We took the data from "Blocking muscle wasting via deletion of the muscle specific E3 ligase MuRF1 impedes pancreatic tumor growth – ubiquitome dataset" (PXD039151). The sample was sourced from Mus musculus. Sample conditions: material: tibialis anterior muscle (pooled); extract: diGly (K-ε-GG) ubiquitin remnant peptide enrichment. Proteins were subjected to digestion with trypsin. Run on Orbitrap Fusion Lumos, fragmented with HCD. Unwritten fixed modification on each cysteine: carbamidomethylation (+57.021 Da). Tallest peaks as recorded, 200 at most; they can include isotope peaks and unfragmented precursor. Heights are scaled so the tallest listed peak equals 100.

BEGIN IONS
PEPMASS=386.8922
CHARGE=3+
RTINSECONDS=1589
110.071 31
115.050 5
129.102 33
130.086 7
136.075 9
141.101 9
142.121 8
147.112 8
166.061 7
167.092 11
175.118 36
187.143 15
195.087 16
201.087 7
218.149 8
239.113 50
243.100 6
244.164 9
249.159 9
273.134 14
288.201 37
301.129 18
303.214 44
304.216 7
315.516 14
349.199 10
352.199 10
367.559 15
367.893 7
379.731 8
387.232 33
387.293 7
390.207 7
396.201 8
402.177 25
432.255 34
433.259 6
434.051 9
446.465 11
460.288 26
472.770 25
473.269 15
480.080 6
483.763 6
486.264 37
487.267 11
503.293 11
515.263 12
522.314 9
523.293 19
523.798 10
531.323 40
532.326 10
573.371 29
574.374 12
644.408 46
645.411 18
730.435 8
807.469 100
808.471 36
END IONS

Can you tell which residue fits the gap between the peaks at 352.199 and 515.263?
With a residue mass of 163.063, tyrosine (Y) matches the gap of 163.064.

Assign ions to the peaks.
y6 = 807.469; internal-TH = 239.113; y5 = 644.408; y2 = 303.214; y4 = 531.323; y6 13C = 808.471; y1 = 175.118; y3 = 432.255; imm H = 110.071; y7++ = 472.770; internal-THY = 402.177; y8++ = 523.293; y5 13C = 645.411; internal-HY = 301.129; y7++ 13C = 473.269; a2 = 187.143; y7+++ = 315.516; internal-HY-CO = 273.134; b4 = 515.263; a4 = 487.267; y8+++ = 349.199; y8++ 13C = 523.798; y4 13C = 532.326; b3 = 352.199; imm Y = 136.075; y2 13C = 304.216; y3 13C = 433.259

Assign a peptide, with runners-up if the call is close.
ITHYIVEKR
Match confidence: almost certain, 99%